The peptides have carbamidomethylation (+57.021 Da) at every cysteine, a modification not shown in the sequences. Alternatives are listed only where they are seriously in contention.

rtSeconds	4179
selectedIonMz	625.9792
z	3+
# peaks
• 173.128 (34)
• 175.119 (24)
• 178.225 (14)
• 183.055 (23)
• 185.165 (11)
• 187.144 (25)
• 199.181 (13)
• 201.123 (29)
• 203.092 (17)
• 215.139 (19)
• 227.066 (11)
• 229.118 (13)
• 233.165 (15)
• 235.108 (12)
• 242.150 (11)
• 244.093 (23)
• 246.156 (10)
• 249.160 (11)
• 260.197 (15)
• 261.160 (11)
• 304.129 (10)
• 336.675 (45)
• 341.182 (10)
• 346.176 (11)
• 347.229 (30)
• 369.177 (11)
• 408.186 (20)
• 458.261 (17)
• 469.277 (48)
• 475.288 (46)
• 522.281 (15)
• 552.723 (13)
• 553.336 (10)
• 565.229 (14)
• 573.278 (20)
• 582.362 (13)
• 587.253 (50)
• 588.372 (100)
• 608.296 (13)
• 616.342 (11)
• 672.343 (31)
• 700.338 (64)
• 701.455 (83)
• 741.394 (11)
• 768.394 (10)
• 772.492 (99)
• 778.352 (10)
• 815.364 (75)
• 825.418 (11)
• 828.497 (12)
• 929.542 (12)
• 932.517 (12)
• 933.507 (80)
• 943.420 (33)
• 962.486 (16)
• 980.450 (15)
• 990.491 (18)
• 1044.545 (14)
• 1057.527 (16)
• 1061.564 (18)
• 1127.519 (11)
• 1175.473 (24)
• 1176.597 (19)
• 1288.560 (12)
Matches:
  GNRGDSIDQ(+0.98)CALIQSIK, probability 95%
Formula: C76H130N24O29S
Mass error: +0.1 ppm
Explained intensity: 54%
Cleavages seen: 10 of 16
Protein: Collagen alpha-3(VI) chain (COL6A3, P12111)
Taxon: Homo sapiens
Observed mass: 1874.916 Da
Residues whose order the peaks leave open: G1-S6, I16-K17
Identified fragments: 260.197 y2 +IK, 347.229 y3 +S, 475.288 y4 +Q, 588.372 y5 +I, 701.455 y6 +L, 772.492 y7 +A, 932.517 y8 +C, 1061.564 y9 +Q(+0.98), 1176.597 y10 +D, 587.253 b6, 700.338 b7 +I, 815.364 b8 +D, 408.186 b8++, 552.723 b10++ +Q(+0.98)C, 1175.473 b11 +A, 1288.560 b12 +L, 458.261 y4-NH3, 1044.545 y9-NH3, 522.281 y9-H2O++, 672.343 a7, 173.128 internal SI-CO, 201.123 internal SI, 229.118 internal ID, 242.150 internal IQ

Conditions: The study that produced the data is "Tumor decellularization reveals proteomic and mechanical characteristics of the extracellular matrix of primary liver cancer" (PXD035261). Sampled organism(s): Homo sapiens. The proteins underwent trypsin digestion. The mass spectrometer used was Orbitrap Fusion Lumos, with HCD as the fragmentation method.